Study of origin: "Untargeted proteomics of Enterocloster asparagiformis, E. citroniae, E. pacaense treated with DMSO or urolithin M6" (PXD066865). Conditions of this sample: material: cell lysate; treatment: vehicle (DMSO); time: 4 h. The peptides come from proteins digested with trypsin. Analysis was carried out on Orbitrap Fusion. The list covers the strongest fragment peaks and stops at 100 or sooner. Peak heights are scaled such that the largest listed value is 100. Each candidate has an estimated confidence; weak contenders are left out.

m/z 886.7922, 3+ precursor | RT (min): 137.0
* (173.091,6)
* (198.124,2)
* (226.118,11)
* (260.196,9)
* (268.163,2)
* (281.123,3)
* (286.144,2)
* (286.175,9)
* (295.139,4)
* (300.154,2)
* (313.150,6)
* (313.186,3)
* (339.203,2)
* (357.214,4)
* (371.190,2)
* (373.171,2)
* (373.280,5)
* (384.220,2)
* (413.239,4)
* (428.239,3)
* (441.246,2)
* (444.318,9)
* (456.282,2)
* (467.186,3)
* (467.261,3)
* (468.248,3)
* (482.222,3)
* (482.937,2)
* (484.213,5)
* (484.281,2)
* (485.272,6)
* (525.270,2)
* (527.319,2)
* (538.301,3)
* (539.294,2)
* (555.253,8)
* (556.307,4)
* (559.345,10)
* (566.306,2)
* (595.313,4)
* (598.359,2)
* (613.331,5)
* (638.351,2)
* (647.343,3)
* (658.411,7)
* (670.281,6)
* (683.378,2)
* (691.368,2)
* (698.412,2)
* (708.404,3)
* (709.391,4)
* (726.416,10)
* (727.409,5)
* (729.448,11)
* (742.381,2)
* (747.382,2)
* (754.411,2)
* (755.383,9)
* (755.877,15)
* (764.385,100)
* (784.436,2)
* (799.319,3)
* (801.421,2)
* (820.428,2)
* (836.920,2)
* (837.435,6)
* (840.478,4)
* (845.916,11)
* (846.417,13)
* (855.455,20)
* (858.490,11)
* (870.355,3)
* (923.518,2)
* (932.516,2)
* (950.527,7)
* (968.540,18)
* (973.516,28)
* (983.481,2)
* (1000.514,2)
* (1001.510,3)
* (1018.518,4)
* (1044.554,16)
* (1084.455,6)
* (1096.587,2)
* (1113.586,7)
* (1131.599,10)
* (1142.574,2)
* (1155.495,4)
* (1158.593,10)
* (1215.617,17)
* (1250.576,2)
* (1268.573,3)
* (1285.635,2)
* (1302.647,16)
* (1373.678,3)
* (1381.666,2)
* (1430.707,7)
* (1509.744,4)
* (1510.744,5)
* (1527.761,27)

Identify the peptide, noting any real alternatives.
1. TALAQAGIELYPGASGNADEAVDALLK (99%)

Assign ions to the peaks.
y2+ +LK at 260.196 | y3+ +L at 373.280 | y4+ +A at 444.318 | y5+ +D at 559.345 | y6+ +V at 658.411 | y7+ +A at 729.448 | y8+ +E at 858.490 | y9+ +D at 973.516 | y10+ +A at 1044.554 | y11+ +N at 1158.593 | y12+ +G at 1215.617 | y13+ +S at 1302.647 | y14+ +A at 1373.678 | y15+ +G at 1430.707 | y16+ +P at 1527.761 | y16++ at 764.385 | y17++ +Y at 845.916 | b2+ +TA at 173.091 | b3+ +L at 286.175 | b4+ +A at 357.214 | b5+ +Q at 485.272 | b6+ +A at 556.307 | b7+ +G at 613.331 | b8+ +I at 726.416 | b9+ +E at 855.455 | b10+ +L at 968.540 | b11+ +Y at 1131.599 | y8-H2O+ at 840.478 | y16-H2O+ at 1509.744 | y16-NH3+ at 1510.744 | y16-H2O++ at 755.383 | y16-NH3++ at 755.877 | y23-H2O++ at 1142.574 | b3-H2O+ at 268.163 | b4-H2O+ at 339.203 | b5-H2O+ at 467.261 | b5-NH3+ at 468.248 | b6-H2O+ at 538.301 | b7-H2O+ at 595.313 | b8-H2O+ at 708.404 | b8-NH3+ at 709.391 | b10-H2O+ at 950.527 | b11-H2O+ at 1113.586 | internal-PGA at 226.118 | internal-GIE at 300.154 | internal-PGAS at 313.150 | internal-LAQ at 313.186 | internal-AGIE at 371.190 | internal-ALAQ at 384.220 | internal-GIEL at 413.239 | internal-PGASGN at 484.213 | y17++ isotope at 846.417

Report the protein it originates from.
Dinitrogenase iron-molybdenum cofactor biosynthesis protein (ABID13_003980, A0AA41FDY8, Enterocloster citroniae), residues 71 to 97.

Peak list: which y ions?
y2, y3, y4, y5, y6, y7, y8, y9, y10, y11, y12, y13, y14, y15, y16 and y17.